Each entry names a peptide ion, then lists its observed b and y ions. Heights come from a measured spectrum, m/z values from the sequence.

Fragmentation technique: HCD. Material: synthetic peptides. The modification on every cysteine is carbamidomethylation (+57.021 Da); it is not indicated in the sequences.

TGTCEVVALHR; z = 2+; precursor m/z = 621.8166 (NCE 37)
159.076	0.32 b(2)
175.119	0.77 y(1)
260.124	0.12 b(3)
312.178	0.28 y(2)
425.262	0.26 y(3)
492.258	0.05 y(8)^2+
496.299	0.77 y(4)
549.197	0.08 b(5)
595.367	1.00 y(5)
694.436	0.84 y(6)
823.478	0.67 y(7)
983.509	0.51 y(8)
1084.557	0.06 y(9)

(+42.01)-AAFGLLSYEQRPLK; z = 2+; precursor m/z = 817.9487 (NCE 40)
147.113	0.05 y(1)
185.092	0.21 b(2)
260.197	0.03 y(2)
332.160	0.68 b(3)
357.250	0.14 y(3)
389.182	1.00 b(4)
467.261	0.01 y(7)^2+
502.266	0.10 b(5)
510.777	0.02 y(8)^2+
567.319	0.02 y(9)^2+
615.350	0.01 b(6)
641.409	0.22 y(5)
652.372	0.01 y(11)^2+
770.452	0.11 y(6)
933.515	0.16 y(7)
1020.547	0.52 y(8)
1133.631	0.32 y(9)
1246.715	0.06 y(10)
1303.737	0.19 y(11)
1450.805	0.03 y(12)

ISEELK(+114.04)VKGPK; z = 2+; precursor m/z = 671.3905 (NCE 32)
147.113	0.03 y(1)
201.123	0.14 b(2)
244.166	0.12 y(2)
301.187	0.46 y(3)
330.166	0.03 b(3)
385.748	0.02 y(6)^2+
429.282	0.24 y(4)
442.290	0.07 y(7)^2+
459.209	0.18 b(4)
506.811	0.14 y(8)^2+
528.350	0.28 y(5)
571.332	0.29 y(9)^2+
572.293	0.04 b(5)
614.848	1.00 y(10)^2+
770.488	0.43 y(6)
814.430	0.07 b(6)
883.572	0.38 y(7)
913.499	0.08 b(7)
1012.615	0.36 y(8)
1041.594	0.02 b(8)
1098.615	0.04 b(9)
1141.658	0.26 y(9)
1228.690	0.29 y(10)

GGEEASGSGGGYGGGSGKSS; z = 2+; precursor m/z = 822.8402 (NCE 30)
115.050	0.15 b(2)
244.093	0.41 b(3)
321.177	0.09 y(3)
373.135	0.30 b(4)
378.198	0.16 y(4)
444.173	0.12 b(5)
465.230	0.13 y(5)
522.252	0.15 y(6)
531.205	0.13 b(6)
579.273	0.18 y(7)
588.226	0.09 b(7)
636.295	0.47 y(8)
675.258	0.05 b(8)
701.297	0.06 y(17)^2+
799.358	0.14 y(9)
856.380	0.19 y(10)
913.401	0.25 y(11)
970.422	0.52 y(12)
1057.454	0.39 y(13)
1114.476	0.70 y(14)
1201.508	1.00 y(15)
1272.545	0.40 y(16)

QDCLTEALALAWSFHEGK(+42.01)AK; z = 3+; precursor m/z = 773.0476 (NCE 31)
147.113	0.27 y(1)
218.150	0.12 y(2)
244.093	0.16 b(2)
356.193	0.08 y(6)^2+
404.123	0.37 b(3)
445.277	0.16 y(4)
473.243	0.12 y(8)^2+
566.283	0.44 y(9)^2+
574.320	0.17 y(5)
601.801	0.26 y(10)^2+
658.343	0.31 y(11)^2+
693.862	0.26 y(12)^2+
711.378	0.28 y(6)
750.404	0.09 y(13)^2+
785.922	0.38 y(14)^2+
818.335	0.14 b(7)
850.444	0.10 y(15)^2+
858.447	0.32 y(7)
900.968	0.36 y(16)^2+
945.479	0.92 y(8)
1131.558	1.00 y(9)
1202.595	0.77 y(10)
1315.679	0.38 y(11)
1386.716	0.16 y(12)

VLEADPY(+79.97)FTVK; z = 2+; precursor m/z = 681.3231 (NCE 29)
147.113	0.03 y(1)
213.160	0.47 b(2)
342.202	0.17 b(3)
347.229	0.02 y(3)
413.239	0.04 b(4)
417.694	0.30 y(6)^2+
475.207	0.11 y(7)^2+
494.297	0.04 y(4)
528.266	0.06 b(5)
631.789	0.05 y(10)^2+
737.327	0.03 y(5)
834.380	1.00 y(6)
949.407	0.37 y(7)
1020.444	0.42 y(8)
1149.486	0.40 y(9)
1262.570	0.04 y(10)

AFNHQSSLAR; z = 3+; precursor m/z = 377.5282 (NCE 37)
175.119	0.92 y(1)
219.113	0.06 b(2)
246.156	0.47 y(2)
359.240	0.30 y(3)
399.714	0.18 y(7)^2+
446.272	0.43 y(4)
456.736	0.02 y(8)^2+
470.215	0.06 b(4)
533.304	1.00 y(5)
661.363	0.84 y(6)
798.422	0.13 y(7)
912.465	0.01 y(8)

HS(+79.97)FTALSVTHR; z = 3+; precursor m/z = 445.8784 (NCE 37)
156.593	0.05 y(2)^2+
175.119	0.88 y(1)
207.116	0.13 y(3)^2+
256.651	0.04 y(4)^2+
305.065	0.22 b(2)
312.178	0.23 y(2)
413.226	0.88 y(3)
452.133	0.04 b(3)
512.294	0.38 y(4)
553.181	0.06 b(4)
599.326	1.00 y(5)
624.218	0.16 b(5)
712.410	0.15 y(6)
783.447	0.02 y(7)

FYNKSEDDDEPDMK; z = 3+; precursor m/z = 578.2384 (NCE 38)
147.113	0.53 y(1)
278.153	1.00 y(2)
311.139	0.11 b(2)
393.180	0.18 y(3)
425.182	0.04 b(3)
490.233	0.98 y(4)
619.276	0.16 y(5)
654.767	0.03 y(11)^2+
711.788	0.03 y(12)^2+
734.303	0.15 y(6)
849.329	0.12 y(7)
884.378	0.03 b(7)
964.356	0.09 y(8)
1093.399	0.09 y(9)
1180.431	0.26 y(10)

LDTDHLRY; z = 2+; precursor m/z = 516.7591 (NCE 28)
182.081	1.00 y(1)
229.118	0.30 b(2)
294.666	0.17 y(4)^2+
330.166	0.04 b(3)
338.182	0.11 y(2)
352.180	0.07 y(5)^2+
402.704	0.68 y(6)^2+
426.222	0.39 b(7)^2+
445.193	0.04 b(4)
451.266	0.20 y(3)
460.217	0.64 y(7)^2+
582.252	0.06 b(5)
588.325	0.40 y(4)
695.336	0.05 b(6)
703.352	0.26 y(5)
804.400	0.52 y(6)
851.437	0.41 b(7)
919.427	0.74 y(7)